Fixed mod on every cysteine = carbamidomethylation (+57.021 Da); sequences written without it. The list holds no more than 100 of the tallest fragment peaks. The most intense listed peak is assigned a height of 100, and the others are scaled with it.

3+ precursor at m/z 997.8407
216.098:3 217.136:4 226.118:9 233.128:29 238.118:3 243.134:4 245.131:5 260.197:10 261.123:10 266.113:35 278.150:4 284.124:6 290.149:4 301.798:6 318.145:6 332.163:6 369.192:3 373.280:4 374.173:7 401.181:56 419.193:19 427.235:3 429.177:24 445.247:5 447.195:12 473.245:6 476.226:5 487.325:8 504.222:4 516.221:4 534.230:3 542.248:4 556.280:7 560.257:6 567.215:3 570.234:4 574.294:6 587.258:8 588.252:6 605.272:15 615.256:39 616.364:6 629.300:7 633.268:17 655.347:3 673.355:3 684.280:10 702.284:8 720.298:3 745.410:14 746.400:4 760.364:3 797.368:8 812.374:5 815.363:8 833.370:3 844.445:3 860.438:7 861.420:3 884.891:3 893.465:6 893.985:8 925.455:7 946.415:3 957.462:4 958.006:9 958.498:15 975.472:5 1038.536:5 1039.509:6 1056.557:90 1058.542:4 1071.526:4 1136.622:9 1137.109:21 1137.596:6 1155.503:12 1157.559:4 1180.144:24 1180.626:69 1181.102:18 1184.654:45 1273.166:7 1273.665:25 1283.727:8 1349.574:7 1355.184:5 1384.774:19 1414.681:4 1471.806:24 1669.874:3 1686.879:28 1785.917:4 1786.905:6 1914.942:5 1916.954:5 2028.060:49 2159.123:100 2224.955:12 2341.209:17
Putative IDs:
1. EGPYWSIMLEVSQSTVKPVDEENLLK - almost certain
Formula: C134H211N31O44S
Monoisotopic mass: 2990.4947 Da
Intensity explained: 64%
Protein's organism: Sordaria macrospora
Stretches of unproven order: E1-P3, E10-V11, S12-Q13, P18-V19, L25-K26
Assigned peaks: 260.197 (y2) | 373.280 (y3) | 487.325 (y4) | 616.364 (y5) | 745.410 (y6) | 860.438 (y7) | 1056.557 (y9) | 1184.654 (y10) | 1283.727 (y11) | 1384.774 (y12) | 1471.806 (y13) | 1686.879 (y15) | 958.006 (y17++) | 2028.060 (y18) | 2159.123 (y19) | 1136.622 (y20++) | 1180.144 (y21++) | 1273.166 (y22++) | 284.124 (b3) | 447.195 (b4) | 633.268 (b5) | 720.298 (b6) | 833.370 (b7) | 1038.536 (y9-H2O) | 1669.874 (y15-NH3) | 2341.209 (y21-H2O) | 266.113 (b3-H2O) | 429.177 (b4-H2O) | 615.256 (b5-H2O) | 702.284 (b6-H2O) | 815.363 (b7-H2O) | 946.415 (b8-H2O) | 1414.681 (b25-NH3++) | 419.193 (a4) | 605.272 (a5) | 216.098 (internal-SQ) | 217.136 (internal-IM-CO) | 233.128 (internal-PY-CO) | 243.134 (internal-LE) | 245.131 (internal-IM) | 261.123 (internal-PY) | 318.145 (internal-GPY) | 332.163 (internal-SIM) | 374.173 (internal-MLE) | 445.247 (internal-SIML) | 473.245 (internal-MLEV) | 504.222 (internal-GPYW) | 684.280 (internal-PVDEEN)

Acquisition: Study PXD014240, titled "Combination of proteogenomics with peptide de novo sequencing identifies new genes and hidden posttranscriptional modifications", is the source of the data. Species sampled: Sordaria macrospora. Sample details: strain: R19027 (wild type); genotype: wild type; genome: PRJNA391581; material: mycelium; time: 7 days; medium: BMM liquid medium; method: trypsin digestion, pH 8. Protease for the digest: trypsin.